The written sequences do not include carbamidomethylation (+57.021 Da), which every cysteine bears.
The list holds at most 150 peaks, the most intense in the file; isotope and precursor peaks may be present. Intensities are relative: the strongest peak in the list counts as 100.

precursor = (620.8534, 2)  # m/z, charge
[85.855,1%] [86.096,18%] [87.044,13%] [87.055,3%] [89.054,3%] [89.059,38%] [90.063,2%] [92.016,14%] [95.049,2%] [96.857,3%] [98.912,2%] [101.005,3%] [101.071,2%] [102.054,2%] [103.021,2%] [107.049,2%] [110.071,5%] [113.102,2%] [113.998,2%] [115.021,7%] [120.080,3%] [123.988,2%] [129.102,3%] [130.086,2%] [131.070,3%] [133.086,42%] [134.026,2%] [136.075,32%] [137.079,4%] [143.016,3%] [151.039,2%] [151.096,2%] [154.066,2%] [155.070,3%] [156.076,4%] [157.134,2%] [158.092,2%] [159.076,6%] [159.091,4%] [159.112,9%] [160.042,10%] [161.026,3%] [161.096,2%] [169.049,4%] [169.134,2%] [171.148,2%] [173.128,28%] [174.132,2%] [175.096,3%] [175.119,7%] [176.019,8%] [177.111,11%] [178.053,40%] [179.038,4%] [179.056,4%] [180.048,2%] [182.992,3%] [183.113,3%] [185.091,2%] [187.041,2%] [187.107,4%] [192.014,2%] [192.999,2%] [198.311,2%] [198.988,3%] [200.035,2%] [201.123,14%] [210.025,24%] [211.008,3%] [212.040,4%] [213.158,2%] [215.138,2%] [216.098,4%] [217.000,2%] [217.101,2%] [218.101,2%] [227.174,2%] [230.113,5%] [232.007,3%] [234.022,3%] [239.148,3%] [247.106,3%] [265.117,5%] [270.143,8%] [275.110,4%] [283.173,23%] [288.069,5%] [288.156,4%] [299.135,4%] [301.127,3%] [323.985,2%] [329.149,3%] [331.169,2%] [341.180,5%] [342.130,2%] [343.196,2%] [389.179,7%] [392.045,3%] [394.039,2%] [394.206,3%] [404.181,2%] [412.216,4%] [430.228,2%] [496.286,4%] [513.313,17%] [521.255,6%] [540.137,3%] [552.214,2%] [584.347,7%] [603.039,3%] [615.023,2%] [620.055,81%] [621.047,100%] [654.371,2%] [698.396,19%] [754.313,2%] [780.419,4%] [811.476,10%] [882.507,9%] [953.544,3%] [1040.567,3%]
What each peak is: y1 at 175.119, y4 at 513.313, y5 at 584.347, y6 at 698.396, y7 at 811.476, y8 at 882.507, y9 at 953.544, y10 at 1040.567, b2 at 201.123, b3 at 288.156, b5 at 430.228, y1-NH3 at 158.092, y4-NH3 at 496.286, b2-H2O at 183.113, b3-H2O at 270.143, b4-H2O at 341.180, b5-H2O at 412.216, a2 at 173.128, int(SAA) at 230.113, int(LSAA) at 343.196, imm(L/I) at 86.096, imm(N) at 87.055, imm(Q) at 101.071, a2 M+1 at 174.132
Ranked matches: {"SLSAALNAPIQR": "very strong, 99%"}
Elemental formula: C53H93N17O17
Share of listed intensity explained: 21%
Bond coverage: 8 of 11
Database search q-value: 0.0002
Observed mass: 1239.692 Da
Termini: one end was not made by the enzyme
Order taken from the database: S1-L2, P9-Q11

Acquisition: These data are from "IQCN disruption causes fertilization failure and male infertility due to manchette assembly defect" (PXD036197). The sample originates from Mus musculus. Sample conditions: strain: C57BL/6J; material: testis; time: 8 weeks of age; extract: calmodulin immunoprecipitation eluate. Protease: trypsin. The peptides were measured on Q Exactive HF. Multiply charged fragments may be listed at their singly charged m/z, since the data were charge-deconvoluted.